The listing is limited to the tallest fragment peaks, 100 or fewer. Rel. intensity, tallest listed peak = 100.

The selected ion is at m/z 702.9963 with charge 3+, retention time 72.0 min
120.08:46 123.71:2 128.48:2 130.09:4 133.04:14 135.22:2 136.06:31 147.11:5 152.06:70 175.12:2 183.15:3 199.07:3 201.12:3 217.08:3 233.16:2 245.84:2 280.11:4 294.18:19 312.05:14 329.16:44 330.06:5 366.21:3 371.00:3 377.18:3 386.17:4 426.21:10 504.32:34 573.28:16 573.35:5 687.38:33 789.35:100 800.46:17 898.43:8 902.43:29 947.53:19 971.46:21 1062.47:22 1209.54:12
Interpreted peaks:
m/z 147.11: y1 +K
m/z 294.18: y2 +F
m/z 504.32: y4 +PI
m/z 898.43: y7 +LNS[+79.9663]
m/z 329.16: b3 +RGD
m/z 426.21: b4 +P
m/z 573.28: b5 +F
m/z 789.35: b7 +TD
m/z 902.43: b8 +L
m/z 1062.47: b9 +C[+57.0215]
m/z 1209.54: b10 +F
m/z 130.09: y1-17
m/z 687.38: y6-98
m/z 800.46: y7-98
m/z 947.53: y8-98
m/z 386.17: b7-18(2+)
m/z 199.07: internal TD-18
m/z 217.08: internal TD
m/z 120.08: imm F
m/z 133.04: imm C(cam)
Top hit: RGDPFTDLC[+57.0215]FLNS[+79.9663]PIFK
Certainty: 99%
Elemental formula: C93H140N23O29PS; Explained intensity: 71%; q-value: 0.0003; Protein: Shugoshin 1 (SGO1, Q5FBB7); Neutral mass: 2105.967 Da; Order not fixed by the main ion series: R1-D3, T6-D7, L11-S13, P14-I15

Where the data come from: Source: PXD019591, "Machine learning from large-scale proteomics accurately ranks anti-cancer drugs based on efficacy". The sample was sourced from Homo sapiens. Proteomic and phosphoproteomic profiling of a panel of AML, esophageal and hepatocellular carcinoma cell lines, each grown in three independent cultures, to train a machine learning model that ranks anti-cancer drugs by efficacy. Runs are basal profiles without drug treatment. The sample: material: cancer cell line. The proteins had been digested by trypsin. Instrument = Q Exactive Plus.